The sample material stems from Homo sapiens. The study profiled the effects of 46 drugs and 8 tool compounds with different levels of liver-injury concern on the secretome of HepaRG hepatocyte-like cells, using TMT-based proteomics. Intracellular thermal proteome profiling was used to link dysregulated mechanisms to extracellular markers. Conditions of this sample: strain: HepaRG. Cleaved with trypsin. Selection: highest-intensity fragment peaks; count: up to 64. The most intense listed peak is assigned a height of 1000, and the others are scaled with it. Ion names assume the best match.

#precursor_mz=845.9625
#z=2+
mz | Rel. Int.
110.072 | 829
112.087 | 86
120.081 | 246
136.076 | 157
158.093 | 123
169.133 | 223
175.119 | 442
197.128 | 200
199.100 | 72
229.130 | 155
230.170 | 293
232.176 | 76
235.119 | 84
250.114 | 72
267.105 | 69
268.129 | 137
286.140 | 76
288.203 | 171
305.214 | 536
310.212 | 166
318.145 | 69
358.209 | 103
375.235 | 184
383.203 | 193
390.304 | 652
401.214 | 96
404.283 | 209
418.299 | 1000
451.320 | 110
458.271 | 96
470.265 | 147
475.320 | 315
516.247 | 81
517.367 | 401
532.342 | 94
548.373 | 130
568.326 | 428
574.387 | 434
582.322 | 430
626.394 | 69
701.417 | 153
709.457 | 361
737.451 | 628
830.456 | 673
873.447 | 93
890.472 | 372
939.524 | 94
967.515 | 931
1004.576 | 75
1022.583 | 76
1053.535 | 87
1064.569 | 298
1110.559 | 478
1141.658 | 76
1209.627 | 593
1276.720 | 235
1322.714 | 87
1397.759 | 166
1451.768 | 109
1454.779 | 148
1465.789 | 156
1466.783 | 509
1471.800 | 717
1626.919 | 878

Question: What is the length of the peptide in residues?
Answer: Residue count: 12.

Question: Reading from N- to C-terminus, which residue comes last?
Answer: That is arginine (R).

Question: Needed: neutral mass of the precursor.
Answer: Subtract 1.00728 from the m/z and multiply the result by 2: 1689.910 Da.

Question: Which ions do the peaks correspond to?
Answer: y1 = 175.119 | y2 = 288.203 | y3 = 375.235 | b1 = 418.299 | b2 = 517.367 | b3 = 574.387 | b4 = 737.451 | b7 = 1022.583 | y1-NH3 = 158.093 | y3-NH3 = 358.209 | y4-CH4SO = 458.271 | y8-CH4SO = 890.472 | y9-CH4SO = 1053.535 | y10-CH4SO = 1110.559 | y11-CH4SO = 1209.627 | b7-H2O = 1004.576 | a1 = 390.304 | a4 = 709.457 | internal PTS-H2O = 268.129 | internal PTS = 286.140 | internal GYP = 318.145 | imm(R-NH3) = 112.087 | imm(F) = 120.081 | imm(Y) = 136.076 | cleaved tag = 305.214

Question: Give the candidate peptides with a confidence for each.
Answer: [TMTpro]-IVGYPTSFM[Oxidation]SLR, high